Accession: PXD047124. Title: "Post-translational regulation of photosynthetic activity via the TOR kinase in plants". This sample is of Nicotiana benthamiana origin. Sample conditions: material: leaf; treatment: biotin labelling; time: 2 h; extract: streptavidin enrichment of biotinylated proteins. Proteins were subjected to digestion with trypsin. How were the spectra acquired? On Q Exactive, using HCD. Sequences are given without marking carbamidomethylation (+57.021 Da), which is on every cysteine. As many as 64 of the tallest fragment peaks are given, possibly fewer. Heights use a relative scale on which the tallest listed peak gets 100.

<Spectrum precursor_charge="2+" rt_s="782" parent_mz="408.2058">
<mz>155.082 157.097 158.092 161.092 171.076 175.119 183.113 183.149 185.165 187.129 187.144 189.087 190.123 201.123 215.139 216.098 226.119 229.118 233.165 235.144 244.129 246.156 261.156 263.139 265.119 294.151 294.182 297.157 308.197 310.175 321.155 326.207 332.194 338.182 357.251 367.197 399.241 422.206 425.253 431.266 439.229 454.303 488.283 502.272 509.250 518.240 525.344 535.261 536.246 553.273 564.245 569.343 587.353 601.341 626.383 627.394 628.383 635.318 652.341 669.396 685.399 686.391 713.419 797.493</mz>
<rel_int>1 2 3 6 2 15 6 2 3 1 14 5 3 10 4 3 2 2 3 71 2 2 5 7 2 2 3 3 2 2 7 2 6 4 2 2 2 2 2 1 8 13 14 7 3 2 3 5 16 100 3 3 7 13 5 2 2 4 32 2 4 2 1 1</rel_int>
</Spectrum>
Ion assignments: 175.12 -> y1+; 553.27 -> y5+; 652.34 -> y6+; 263.14 -> b2+; 158.09 -> y1-NH3+; 535.26 -> y5-H2O+; 536.25 -> y5-NH3+; 635.32 -> y6-NH3+; 235.14 -> a2+
Putative peptide: YVSYAGR
Match probability: 80%
Close rivals: none of these (20%)